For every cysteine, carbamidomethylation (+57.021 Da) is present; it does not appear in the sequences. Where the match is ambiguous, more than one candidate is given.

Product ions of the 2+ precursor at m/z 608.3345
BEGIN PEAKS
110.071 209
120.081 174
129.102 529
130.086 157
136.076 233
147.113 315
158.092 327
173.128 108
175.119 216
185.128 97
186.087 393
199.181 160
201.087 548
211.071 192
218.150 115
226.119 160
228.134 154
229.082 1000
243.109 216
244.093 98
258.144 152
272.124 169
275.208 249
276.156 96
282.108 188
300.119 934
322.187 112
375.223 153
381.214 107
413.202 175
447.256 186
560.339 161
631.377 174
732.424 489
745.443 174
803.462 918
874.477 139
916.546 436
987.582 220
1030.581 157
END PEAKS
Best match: (ac)-DAALATALGDKK - firm
Modifications: acetylation on the N-terminus
Elemental formula: C52H90N14O19
Monoisotopic mass: 1214.6507 Da
Share of listed intensity explained: 66%
Bond coverage: 9 of 11
From protein: Lamin-B1 (LMNB1, P20700)
Neutral mass: 1214.654 Da
Peak annotations:
129.102 → y1-H2O
130.086 → y1-NH3
147.113 → y1
185.128 → int(AL)
201.087 → a2
211.071 → b2-H2O
229.082 → b2
272.124 → a3
275.208 → y2
282.108 → b3-H2O
300.119 → b3
413.202 → b4
447.256 → y4
560.339 → y5
631.377 → y6
732.424 → y7
803.462 → y8
916.546 → y9
987.582 → y10

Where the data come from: Sample: Homo sapiens. Conditions of this sample: clinical group: histologically normal; time: adult; material: B cells; extract: SDS-PAGE gel protein fractionation; method: gel fractionation, LTQ Orbitrap Elite; fraction: 10. The enzyme used for digestion was trypsin. The method of fragmentation was HCD.